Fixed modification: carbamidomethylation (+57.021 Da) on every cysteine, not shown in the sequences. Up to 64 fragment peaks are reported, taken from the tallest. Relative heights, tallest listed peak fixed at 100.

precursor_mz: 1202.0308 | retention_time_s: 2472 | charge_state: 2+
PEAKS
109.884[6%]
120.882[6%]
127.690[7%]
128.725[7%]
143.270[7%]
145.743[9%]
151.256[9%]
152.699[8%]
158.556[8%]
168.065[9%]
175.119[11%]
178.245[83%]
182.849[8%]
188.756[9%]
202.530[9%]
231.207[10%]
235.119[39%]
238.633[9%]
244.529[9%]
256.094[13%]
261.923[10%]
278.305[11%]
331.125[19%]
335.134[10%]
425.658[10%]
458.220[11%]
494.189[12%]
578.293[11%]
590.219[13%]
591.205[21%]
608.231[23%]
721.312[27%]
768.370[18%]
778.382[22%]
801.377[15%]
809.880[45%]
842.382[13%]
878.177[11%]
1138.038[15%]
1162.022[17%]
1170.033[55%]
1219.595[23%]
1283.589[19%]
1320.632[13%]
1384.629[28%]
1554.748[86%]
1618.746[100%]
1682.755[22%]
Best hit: DSAGYNIPHTGETLDM[+15.9949]IYSM[+15.9949]R (0.90)
Precursor neutral mass: 2402.047 Da
Assigned peaks:
y1	175.12
b3-H2O	256.09
b4	331.13
b5	494.19
b6-H2O	590.22
b6-NH3	591.21
b6	608.23
b7	721.31
y6-CH4SO	768.37
parent-CH4SO^2	1170.03
y11-CH4SO	1283.59
y14-CH4SO	1618.75
y14	1682.76

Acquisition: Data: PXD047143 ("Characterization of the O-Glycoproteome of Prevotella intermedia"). The sample was taken from Prevotella intermedia ATCC 25611 = DSM 20706. Digestion enzyme: trypsin. The data come from Orbitrap Fusion Lumos.